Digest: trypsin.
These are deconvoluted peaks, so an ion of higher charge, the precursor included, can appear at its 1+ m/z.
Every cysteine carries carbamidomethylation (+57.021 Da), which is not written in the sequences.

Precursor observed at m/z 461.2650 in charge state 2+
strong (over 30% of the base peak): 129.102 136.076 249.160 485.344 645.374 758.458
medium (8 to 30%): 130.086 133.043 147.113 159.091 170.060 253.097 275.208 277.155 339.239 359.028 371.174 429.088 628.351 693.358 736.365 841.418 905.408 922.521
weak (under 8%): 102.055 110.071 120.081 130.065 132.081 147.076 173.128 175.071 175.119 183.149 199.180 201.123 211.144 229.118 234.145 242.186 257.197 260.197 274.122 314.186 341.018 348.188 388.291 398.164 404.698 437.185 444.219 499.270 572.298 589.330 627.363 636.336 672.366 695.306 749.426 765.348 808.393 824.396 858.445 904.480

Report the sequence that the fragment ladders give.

Since the precursor at m/z 461.2650 has charge 2+, its neutral mass is 920.515 Da.

y ladder, read from the C-terminal end, beginning with water plus a proton (19.018):
y1 147.113: +128.095 = K
y2 275.208: +128.095 = K
y3 388.291: +113.083 = L/I
y4 485.344: +97.053 = P
y5 645.374: +160.030 = C(+57.02)
y6 758.458: +113.084 = L/I
Remaining mass between the last y ion and MH+: 163.06 = Y

Here is the b series, read from the N-terminus and starting from a proton (1.007):
b2 277.155: +276.148 = a gap that fits L/I + Y (order open)
b3 437.185: +160.030 = C(+57.02)

matched_peptide = YLCPIKK; calculated_mass = 920.515 Da. Note that the steps do not separate L from I.

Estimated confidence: 99%
Peak labels: y1-H2O = 129.102, y1-NH3 = 130.086, C(cam) immonium = 133.043, Y immonium = 136.076, y1 = 147.113, int(PI-CO) = 183.149, int(PI) = 211.144, int(IK) = 242.186, a2 = 249.160, y2-H2O = 257.197, int(LC) = 274.122, y2 = 275.208, b2 = 277.155, int(PIK) = 339.239, int(LCP) = 371.174, y3 = 388.291, b3 = 437.185, y4 = 485.344, int(CPIK) = 499.270, y5-NH3 = 628.351, y5 = 645.374, y6 = 758.458